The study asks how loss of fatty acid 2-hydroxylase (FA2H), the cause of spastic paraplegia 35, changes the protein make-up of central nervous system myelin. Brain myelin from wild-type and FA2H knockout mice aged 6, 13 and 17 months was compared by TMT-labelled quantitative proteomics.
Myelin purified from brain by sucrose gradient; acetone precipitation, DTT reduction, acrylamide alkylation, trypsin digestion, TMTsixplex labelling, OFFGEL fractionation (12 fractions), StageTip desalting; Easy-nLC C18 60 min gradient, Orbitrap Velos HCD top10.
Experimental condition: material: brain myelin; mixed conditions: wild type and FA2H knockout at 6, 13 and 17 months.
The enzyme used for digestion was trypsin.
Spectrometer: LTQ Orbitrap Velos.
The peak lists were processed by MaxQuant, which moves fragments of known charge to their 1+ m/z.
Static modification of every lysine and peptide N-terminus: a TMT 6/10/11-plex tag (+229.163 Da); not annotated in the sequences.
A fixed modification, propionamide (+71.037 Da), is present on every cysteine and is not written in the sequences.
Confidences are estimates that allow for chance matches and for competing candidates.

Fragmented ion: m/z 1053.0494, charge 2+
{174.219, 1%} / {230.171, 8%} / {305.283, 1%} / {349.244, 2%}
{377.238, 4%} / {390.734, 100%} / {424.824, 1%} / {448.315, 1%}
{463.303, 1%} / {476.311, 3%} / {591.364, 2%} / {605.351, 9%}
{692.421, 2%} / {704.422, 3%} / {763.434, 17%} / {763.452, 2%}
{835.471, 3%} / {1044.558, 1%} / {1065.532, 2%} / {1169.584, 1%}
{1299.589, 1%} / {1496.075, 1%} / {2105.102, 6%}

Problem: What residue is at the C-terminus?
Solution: Lysine, i.e. K.

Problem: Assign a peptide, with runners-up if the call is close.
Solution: FVEVMTEYNATQSK (confidence 0.99)

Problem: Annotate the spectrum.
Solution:
  230.171 tag ion
  349.244 a1
  377.238 b1
  448.315 a2
  463.303 y2
  476.311 b2
  591.364 y3
  605.351 b3
  692.421 y4
  704.422 b4
  763.452 y5
  835.471 b5
  1044.558 parent-NH3^2+
  1065.532 b7
  1169.584 y8
  2105.102 parent

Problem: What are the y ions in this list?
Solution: y2, y3, y4, y5 and y8.

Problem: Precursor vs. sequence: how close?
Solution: Theoretical m/z = 1053.0531, thus error = -3.5 ppm.

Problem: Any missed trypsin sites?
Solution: Missed cleavages: none.

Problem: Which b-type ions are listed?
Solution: b1, b2, b3, b4, b5 and b7.